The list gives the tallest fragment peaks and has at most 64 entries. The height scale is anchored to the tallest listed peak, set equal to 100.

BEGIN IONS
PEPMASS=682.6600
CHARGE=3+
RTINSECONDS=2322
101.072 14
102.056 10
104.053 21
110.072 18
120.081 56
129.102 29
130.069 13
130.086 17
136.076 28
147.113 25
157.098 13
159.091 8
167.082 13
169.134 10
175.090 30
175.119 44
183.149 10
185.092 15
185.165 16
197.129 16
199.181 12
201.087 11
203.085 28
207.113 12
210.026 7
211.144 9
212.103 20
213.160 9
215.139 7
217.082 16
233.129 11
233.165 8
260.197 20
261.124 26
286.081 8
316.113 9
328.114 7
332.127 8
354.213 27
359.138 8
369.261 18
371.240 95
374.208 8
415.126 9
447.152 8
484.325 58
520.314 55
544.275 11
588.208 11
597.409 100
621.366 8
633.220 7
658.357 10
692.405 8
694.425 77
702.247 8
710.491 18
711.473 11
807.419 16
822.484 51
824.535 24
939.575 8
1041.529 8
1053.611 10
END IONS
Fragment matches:
| m/z | ion |
|---|---|
| 175.119 | y1 +R |
| 371.240 | y3 +PV |
| 484.325 | y4 +L |
| 597.409 | y5 +L |
| 710.491 | y6 +I |
| 824.535 | y7 +N |
| 1053.611 | y9 +ND |
| 203.085 | b2 +MA |
| 332.127 | b3 +E |
| 447.152 | b4 +D |
| 354.213 | y3-NH3 |
| 175.090 | a2 |
| 316.113 | AED internal |
| 359.138 | PNM[Oxidation] internal |
| 588.208 | PNM[Oxidation]ND internal |
| 702.247 | PNM[Oxidation]NDN internal |
| 102.056 | Imm-E |
| 104.053 | Imm-M |
Call: MAEDTSPNM[Oxidation]NDNILLPVR
Match confidence: 0.98
Bonds covered: 10 of 17 | Protein match: SUN domain-containing protein 5 (SUN5, Q8TC36) | Organism: Homo sapiens | Observed mass: 2044.958 Da

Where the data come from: Organism of origin: Homo sapiens. Conditions of this sample: material: ejaculated spermatozoa. Protein cleavage by trypsin. Spectra were acquired by HCD fragmentation.